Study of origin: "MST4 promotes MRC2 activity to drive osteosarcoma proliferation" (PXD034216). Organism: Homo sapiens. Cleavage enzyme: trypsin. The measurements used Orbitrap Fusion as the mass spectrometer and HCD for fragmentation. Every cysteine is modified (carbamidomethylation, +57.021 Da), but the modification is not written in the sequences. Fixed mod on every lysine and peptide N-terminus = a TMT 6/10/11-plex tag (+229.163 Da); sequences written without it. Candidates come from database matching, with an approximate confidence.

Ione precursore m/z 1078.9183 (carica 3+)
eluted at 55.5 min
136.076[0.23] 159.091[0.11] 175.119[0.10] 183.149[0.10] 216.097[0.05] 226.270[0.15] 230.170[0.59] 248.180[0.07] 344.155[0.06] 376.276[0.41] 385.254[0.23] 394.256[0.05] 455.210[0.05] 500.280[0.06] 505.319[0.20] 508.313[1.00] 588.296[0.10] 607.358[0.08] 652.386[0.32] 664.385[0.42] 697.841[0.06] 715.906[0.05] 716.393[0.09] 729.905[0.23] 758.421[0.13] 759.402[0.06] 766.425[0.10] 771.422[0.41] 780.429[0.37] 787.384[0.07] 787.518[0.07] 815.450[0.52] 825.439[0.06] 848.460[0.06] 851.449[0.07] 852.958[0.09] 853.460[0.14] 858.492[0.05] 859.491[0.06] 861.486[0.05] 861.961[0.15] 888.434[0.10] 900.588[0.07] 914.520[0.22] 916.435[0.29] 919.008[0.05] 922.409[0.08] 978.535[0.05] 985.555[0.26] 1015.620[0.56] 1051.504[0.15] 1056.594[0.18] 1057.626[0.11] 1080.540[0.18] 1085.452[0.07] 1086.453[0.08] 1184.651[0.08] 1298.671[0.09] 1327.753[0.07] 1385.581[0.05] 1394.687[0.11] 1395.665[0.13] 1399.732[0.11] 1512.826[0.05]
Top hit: AKELDPTNMTYITNQAAVYFEK (prob. 0.99)
Modified residues: only the fixed ones | Chemical formula: C138[13C]12H235N30[15N]3O43S | Precursor mass error: +2.5 ppm | Backbone bonds with an ion: 17 of 21 | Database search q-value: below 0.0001 | Protein match: Stress-induced-phosphoprotein 1 (STIP1, P31948) | Location: 251-272 | Species: Homo sapiens | Residues whose order the peaks leave open: A1-E3, P6-T7, T13-N14
Fragment annotation: {"136.076": "Imm-Y", "216.097": "internal-TN", "230.170": "intact tag", "344.155": "internal-TNQ", "376.276": "y1", "385.254": "b3-H2O²⁺", "394.256": "b3²⁺", "455.210": "internal-ELDP", "505.319": "y2", "508.313": "b5²⁺", "607.358": "b7²⁺", "652.386": "y3", "664.385": "b8²⁺", "729.905": "b9²⁺", "771.422": "b10-H2O²⁺", "780.429": "b10²⁺", "815.450": "y4", "852.958": "b11-H2O²⁺", "853.460": "b11-H2O²⁺+i", "861.961": "b11²⁺", "900.588": "b4", "914.520": "y5", "985.555": "y6", "1015.620": "b5", "1056.594": "y7", "1184.651": "y8", "1327.753": "b8", "1399.732": "y10", "1512.826": "y11"}